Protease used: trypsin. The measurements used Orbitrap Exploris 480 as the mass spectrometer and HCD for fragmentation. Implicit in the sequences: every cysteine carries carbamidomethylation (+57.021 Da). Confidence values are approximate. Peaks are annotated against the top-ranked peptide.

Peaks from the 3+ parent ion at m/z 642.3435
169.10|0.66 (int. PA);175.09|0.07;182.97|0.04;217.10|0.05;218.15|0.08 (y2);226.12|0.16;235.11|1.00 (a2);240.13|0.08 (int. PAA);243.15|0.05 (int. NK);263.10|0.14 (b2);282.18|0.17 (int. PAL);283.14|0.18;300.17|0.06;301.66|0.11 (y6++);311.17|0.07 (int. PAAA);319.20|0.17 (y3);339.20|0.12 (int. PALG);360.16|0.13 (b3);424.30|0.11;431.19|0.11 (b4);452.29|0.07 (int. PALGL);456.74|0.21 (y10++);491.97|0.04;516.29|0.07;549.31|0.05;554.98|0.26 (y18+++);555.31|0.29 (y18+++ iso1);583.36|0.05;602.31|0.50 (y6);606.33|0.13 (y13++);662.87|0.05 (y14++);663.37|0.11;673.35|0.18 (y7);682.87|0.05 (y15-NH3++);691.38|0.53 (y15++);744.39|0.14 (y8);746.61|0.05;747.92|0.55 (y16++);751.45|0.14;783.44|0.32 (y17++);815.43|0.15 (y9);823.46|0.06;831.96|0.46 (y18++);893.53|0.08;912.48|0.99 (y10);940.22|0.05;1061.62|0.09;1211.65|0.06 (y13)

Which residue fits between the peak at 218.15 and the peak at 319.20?
Peak-to-peak difference 101.05; matches threonine (T), residue mass 101.05.

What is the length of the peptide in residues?
A total of 20 residues.

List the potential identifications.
{"DFPALGLGNKPAAAPADTAK": "confident"}